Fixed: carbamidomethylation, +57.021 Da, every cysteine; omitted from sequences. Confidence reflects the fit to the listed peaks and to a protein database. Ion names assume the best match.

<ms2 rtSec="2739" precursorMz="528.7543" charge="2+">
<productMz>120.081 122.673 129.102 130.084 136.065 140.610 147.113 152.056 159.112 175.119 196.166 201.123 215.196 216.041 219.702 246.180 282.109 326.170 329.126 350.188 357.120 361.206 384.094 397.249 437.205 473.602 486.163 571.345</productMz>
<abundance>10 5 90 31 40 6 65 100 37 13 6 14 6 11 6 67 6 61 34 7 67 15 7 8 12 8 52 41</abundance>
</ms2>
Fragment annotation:
147.113  y1
246.180  y2
361.206  y3
571.345  y5
357.120  b2
486.163  b3
129.102  y1-H2O
130.084  y1-NH3
329.126  a2
326.170  int PLD
216.041  Y(ph) immonium
Peptide: IY(+79.97)EPLDVK
Estimated probability: 0.99
Mods: phosphorylation on Y2
Calculated monoisotopic mass: 1055.4940 Da
Organism: Mus musculus

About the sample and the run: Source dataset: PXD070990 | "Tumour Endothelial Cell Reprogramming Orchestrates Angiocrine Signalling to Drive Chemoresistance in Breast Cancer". Species sampled: Mus musculus. The study asks how doxorubicin-induced reprogramming of tumour endothelial cells alters angiocrine signalling and promotes chemoresistance in the MMTV-PyMT mouse breast cancer model. For phosphoproteomics, MMTV-PyMT tumour-derived cancer cells were primed with conditioned media from tumour endothelial cells treated with vehicle or doxorubicin, then treated with vehicle (PBS) or doxorubicin for 45 minutes or 2 days. Cells lysed in 8 M urea, reduced, alkylated, trypsin-bead digested, C18 desalted; phosphopeptides enriched with TiO2; label-free LC-MS/MS on Q Exactive, Mascot search, Pescal quantification. Experimental condition: strain: MMTV-PyMT tumour-derived cancer cells; material: cultured tumour epithelial cells; time: 2 days; extract: phosphopeptides (TiO2 enrichment). Proteins were subjected to digestion with trypsin. Analysis was carried out on Q Exactive.